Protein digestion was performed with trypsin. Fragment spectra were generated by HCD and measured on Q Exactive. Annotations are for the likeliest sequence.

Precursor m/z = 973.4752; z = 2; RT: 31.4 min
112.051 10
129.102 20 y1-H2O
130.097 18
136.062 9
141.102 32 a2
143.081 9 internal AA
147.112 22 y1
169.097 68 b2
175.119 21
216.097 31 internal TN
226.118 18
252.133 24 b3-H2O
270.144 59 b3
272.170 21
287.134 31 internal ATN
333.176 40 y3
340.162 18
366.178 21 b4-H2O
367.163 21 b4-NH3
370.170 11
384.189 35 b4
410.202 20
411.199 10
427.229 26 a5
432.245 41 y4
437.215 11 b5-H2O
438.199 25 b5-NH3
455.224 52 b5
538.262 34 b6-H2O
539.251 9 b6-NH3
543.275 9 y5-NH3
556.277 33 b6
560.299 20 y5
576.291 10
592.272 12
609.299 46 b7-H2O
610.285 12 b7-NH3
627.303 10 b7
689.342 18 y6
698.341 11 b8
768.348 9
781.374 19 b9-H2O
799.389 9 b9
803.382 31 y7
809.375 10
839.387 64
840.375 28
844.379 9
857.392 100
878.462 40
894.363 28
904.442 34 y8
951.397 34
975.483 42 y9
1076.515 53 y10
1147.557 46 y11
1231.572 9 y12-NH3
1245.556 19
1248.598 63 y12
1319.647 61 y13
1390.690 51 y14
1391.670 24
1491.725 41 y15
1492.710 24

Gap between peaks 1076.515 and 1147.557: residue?
For a gap of 71.042, the match is alanine (A), with residue mass 71.037.

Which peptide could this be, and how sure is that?
* PATNATAATATATNEQVGEK | very strong

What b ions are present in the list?
b2, b3, b4, b5, b6, b7, b8 and b9.